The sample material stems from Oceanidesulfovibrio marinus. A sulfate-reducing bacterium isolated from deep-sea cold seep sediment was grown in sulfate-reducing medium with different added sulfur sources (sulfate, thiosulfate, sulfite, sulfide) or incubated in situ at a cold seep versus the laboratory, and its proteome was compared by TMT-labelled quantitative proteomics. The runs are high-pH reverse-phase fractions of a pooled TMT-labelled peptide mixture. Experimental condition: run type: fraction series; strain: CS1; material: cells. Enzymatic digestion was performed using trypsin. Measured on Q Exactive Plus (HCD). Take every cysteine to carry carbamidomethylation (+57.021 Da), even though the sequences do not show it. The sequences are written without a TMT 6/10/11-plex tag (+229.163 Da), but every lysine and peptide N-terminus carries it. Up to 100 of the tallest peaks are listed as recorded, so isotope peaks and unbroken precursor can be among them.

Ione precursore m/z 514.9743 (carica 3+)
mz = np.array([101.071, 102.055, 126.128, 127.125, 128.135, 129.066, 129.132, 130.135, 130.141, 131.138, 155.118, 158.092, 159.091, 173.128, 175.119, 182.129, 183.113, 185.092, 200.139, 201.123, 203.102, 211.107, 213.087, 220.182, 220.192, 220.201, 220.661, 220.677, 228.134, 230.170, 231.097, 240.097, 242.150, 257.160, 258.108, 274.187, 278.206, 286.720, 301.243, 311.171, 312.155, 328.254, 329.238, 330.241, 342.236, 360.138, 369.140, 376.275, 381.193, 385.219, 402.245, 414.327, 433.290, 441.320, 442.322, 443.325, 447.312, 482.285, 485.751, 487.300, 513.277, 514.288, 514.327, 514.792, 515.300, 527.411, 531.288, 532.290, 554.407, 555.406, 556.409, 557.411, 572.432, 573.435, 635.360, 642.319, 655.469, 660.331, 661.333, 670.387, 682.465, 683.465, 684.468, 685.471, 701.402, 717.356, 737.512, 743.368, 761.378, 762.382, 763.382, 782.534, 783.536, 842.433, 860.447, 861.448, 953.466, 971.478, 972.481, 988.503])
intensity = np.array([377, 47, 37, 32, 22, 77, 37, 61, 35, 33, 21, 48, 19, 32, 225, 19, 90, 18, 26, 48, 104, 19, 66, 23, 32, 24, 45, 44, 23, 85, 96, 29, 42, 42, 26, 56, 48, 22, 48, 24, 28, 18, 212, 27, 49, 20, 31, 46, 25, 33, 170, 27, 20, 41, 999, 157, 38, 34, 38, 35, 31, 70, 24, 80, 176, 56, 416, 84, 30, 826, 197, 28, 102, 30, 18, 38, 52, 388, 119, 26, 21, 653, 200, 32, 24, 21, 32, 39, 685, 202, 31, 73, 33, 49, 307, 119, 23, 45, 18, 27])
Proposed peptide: VLIQVTEEQVR
Estimated probability: 99%
Calculated monoisotopic mass: 1541.8980 Da; Mass error: +2.0 ppm; Backbone bonds with an ion: 10 of 10; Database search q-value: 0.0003; Order not fixed by the main ion series: none
Marked peaks:
175.119,y(1)
274.187,y(2)
402.245,y(3)
531.288,y(4)
660.331,y(5)
761.378,y(6)
381.193,y(6)++
860.447,y(7)
988.503,y(8)
329.238,b(1)
442.322,b(2)
555.406,b(3)
683.465,b(4)
782.534,b(5)
158.092,y(1)-NH3
257.160,y(2)-NH3
385.219,y(3)-NH3
513.277,y(4)-H2O
642.319,y(5)-H2O
743.368,y(6)-H2O
842.433,y(7)-H2O
971.478,y(8)-NH3
485.751,y(8)-H2O++
301.243,a(1)
414.327,a(2)
527.411,a(3)
655.469,a(4)
173.128,int(VT-CO)
183.113,int(VT-H2O)
200.139,int(QV-CO)
201.123,int(VT)
203.102,int(TE-CO)
213.087,int(TE-H2O)
228.134,int(QV)
231.097,int(TE)
240.097,int(EQ-H2O)
242.150,int(IQ)
258.108,int(EQ)
360.138,int(TEE)
101.071,imm(Q)
102.055,imm(E)
230.170,intact tag
126.128,reporter
127.125,reporter
128.135,reporter
129.132,reporter
130.135,reporter
130.141,reporter
131.138,reporter
330.241,b(1) isotope
443.325,b(2) isotope
532.290,y(4) isotope
556.409,b(3) isotope
557.411,b(3) 2nd isotope
661.333,y(5) isotope
684.468,b(4) isotope
685.471,b(4) 2nd isotope
762.382,y(6) isotope
763.382,y(6) 2nd isotope
783.536,b(5) isotope
861.448,y(7) isotope
972.481,y(8)-NH3 isotope